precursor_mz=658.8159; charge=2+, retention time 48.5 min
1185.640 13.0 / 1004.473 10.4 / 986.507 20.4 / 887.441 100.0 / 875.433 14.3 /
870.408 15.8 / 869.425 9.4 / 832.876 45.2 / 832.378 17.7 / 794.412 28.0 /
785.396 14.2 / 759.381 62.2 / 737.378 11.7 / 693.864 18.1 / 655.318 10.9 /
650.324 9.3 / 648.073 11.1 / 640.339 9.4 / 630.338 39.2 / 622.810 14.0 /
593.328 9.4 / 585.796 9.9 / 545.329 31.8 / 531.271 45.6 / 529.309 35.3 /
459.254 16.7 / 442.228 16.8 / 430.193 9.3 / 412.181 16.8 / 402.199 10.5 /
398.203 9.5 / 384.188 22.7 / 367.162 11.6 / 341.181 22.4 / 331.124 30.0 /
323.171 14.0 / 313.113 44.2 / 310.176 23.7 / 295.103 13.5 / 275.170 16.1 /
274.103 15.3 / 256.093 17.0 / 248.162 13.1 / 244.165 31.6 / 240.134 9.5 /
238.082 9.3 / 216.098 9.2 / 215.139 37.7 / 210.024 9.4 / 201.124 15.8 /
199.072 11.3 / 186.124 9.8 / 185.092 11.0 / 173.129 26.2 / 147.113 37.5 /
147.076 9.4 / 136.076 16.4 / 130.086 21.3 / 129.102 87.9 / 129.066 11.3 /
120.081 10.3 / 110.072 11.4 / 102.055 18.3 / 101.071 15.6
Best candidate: ESNVQEVRC[Carbamidomethyl]PV (confident)
Error: -1.4 ppm
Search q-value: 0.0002
Precursor neutral mass: 1315.617 Da
Order taken from the database: E1-N3, R8-C9, P10-V11
Interpreted peaks:
101.07  immonium Q
102.06  a1
199.07  b2-18
215.14  y2
313.11  b3-18
331.12  b3
402.20  a4
412.18  b4-18
430.19  b4
531.27  y4
630.34  y5
759.38  y6
869.43  y7-18
870.41  y7-17
887.44  y7
986.51  y8

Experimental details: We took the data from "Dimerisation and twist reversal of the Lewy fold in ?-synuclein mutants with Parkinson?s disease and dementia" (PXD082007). Sample organism: Homo sapiens. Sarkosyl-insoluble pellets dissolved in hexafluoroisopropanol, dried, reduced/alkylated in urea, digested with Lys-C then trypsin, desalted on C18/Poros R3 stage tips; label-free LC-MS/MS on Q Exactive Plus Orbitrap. Conditions of this sample: material: brain; extract: sarkosyl-insoluble fraction; method: label-free LC-MS/MS, Q Exactive Plus. For digestion, trypsin was used. Ion dissociation was performed by HCD.